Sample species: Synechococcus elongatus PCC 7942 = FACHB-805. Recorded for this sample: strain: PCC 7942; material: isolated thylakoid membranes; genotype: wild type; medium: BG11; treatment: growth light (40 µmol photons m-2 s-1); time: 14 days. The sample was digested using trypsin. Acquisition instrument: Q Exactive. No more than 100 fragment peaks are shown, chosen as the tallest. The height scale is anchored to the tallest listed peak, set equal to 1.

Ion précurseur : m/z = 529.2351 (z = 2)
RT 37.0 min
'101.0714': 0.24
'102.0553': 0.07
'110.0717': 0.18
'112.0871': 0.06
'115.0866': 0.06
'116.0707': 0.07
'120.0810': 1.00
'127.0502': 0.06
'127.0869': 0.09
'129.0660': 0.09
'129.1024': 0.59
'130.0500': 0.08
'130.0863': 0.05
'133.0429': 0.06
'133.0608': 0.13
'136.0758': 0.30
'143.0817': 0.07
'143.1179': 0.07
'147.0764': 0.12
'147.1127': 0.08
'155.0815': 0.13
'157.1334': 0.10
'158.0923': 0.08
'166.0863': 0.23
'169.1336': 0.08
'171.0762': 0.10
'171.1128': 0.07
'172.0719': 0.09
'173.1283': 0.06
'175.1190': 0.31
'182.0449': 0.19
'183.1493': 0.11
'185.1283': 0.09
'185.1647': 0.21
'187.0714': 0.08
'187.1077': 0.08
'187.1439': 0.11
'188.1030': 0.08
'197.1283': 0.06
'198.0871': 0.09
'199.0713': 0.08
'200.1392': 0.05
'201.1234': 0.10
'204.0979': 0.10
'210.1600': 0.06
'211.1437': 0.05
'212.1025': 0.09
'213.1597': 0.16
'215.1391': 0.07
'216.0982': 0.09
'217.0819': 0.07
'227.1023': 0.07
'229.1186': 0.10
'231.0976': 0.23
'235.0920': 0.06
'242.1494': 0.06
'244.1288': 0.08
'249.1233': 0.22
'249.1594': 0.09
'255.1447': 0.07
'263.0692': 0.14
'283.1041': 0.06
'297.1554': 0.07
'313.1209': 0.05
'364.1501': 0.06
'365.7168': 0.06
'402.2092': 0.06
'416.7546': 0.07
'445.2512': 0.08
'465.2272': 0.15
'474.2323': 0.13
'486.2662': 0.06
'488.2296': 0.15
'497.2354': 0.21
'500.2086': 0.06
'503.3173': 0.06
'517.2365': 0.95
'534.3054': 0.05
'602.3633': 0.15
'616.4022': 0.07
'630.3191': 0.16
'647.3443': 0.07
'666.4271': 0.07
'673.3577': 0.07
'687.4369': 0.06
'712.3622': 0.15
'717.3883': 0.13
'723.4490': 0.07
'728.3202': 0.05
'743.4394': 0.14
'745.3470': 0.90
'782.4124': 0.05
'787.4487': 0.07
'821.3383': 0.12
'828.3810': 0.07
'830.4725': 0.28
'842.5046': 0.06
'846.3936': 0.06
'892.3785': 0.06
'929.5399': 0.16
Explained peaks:
y_1 +F: 166.0863
y_2 +M[+15.9949]: 313.1209
b_4: 402.2092
b_5 +D: 517.2365
b_6 +L: 630.3191
b_7 +D: 745.3470
b_8 +M[+15.9949]: 892.3785
y_2-64: 249.1233
y_3-64: 364.1501
b_5-17: 500.2086
b_7-17: 728.3202
b_8-64: 828.3810
p-64^2: 497.2354
immonium R-17: 112.0871
immonium F: 120.0810
Top candidate: RSTGDLDM[+15.9949]F
ID confidence: 99%
Mods: oxidation on M8; Chemical formula: C43H68N12O17S; Precursor mass error: +1.0 ppm; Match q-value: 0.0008; Protein match: Uncharacterized protein (Synpcc7942_0843, Q31PZ5); Measured neutral mass: 1056.456 Da; Peptide ends: one end was not made by the enzyme; Residues whose order the peaks leave open: R1-G4